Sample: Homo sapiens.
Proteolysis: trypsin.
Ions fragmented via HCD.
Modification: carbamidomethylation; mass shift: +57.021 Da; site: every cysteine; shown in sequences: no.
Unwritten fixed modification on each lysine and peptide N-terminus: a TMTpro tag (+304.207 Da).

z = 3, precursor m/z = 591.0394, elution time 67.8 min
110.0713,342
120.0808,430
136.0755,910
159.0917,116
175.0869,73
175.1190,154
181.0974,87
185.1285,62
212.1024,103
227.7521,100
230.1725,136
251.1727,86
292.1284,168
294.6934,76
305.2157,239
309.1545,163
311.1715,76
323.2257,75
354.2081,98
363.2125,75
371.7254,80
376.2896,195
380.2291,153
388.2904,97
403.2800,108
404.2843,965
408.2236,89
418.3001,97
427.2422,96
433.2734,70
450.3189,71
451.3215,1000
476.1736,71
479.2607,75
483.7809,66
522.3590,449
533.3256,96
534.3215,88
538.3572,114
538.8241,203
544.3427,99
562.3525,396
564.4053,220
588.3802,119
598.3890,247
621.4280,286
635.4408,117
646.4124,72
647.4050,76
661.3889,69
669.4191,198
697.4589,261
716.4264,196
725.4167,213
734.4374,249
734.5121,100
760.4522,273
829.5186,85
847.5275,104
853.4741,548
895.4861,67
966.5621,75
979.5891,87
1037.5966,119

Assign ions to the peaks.
imm(Y) = 136.0755 | internal LA = 185.1285 | internal YQ = 292.1284 | tag ion = 305.2157 | a1 = 376.2896 | y5^2 = 403.2800 | b1 = 404.2843 | y1 = 451.3215 | y2 = 522.3590 | b3-H2O = 544.3427 | b3 = 562.3525 | y3 = 621.4280 | b4 = 725.4167 | y4 = 734.5121 | b5 = 853.4741 | b6 = 966.5621 | b7 = 1037.5966

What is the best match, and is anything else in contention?
VGTYQLAIVAK
Assignment confidence: 99%

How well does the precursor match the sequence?
Calculated m/z 591.0373 implies an error of +3.6 ppm.

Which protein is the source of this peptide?
Methylthioribose-1-phosphate isomerase (MRI1, Q9BV20), residues 260 to 270.